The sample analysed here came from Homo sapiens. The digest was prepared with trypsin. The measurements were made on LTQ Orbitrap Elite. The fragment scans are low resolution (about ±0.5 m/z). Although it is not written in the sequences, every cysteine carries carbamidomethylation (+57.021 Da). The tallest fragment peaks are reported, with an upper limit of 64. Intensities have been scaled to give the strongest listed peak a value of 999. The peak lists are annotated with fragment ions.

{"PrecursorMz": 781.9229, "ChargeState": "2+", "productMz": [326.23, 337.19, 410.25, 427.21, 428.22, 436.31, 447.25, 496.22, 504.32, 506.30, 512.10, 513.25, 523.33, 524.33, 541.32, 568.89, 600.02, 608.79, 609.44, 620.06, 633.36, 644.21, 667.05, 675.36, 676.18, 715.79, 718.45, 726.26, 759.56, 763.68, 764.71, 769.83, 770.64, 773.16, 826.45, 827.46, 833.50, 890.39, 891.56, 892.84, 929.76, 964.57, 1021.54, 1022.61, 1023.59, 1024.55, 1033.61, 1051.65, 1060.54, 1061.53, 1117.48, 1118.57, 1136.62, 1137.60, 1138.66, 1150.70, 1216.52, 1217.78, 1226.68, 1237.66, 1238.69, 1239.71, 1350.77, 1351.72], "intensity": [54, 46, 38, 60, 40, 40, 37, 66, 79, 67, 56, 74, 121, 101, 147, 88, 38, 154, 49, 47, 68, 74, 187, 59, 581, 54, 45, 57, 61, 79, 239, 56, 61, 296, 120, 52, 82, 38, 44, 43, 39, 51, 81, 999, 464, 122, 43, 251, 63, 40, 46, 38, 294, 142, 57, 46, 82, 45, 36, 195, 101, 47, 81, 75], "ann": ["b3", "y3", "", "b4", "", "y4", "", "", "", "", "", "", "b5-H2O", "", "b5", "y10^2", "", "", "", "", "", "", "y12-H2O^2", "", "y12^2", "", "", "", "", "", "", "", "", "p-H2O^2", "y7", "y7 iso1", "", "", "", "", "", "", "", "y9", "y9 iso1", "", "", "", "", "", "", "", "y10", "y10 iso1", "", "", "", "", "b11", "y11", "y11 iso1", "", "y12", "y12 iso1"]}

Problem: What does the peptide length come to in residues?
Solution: Its length is 14 residues.

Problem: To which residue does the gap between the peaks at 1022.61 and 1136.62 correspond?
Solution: gap=114.01; residue=asparagine (N); residue mass=114.04

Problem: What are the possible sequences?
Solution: IVLTNPVCTEVGEK[Label:2H(4)] (confidence 0.99)

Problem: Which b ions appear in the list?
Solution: b3, b4, b5 and b11.

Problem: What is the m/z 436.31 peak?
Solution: At m/z 436.31 the ion is y4, which denotes the last 4 residues (VGEK), charge 1+.

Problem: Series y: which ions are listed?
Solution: y3, y4, y7, y9, y10, y11 and y12.

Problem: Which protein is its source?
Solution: Eukaryotic translation initiation factor 2 subunit 3B (EIF2S3B, Q2VIR3), residues 427 to 440; number of other genes with the same peptide: 1.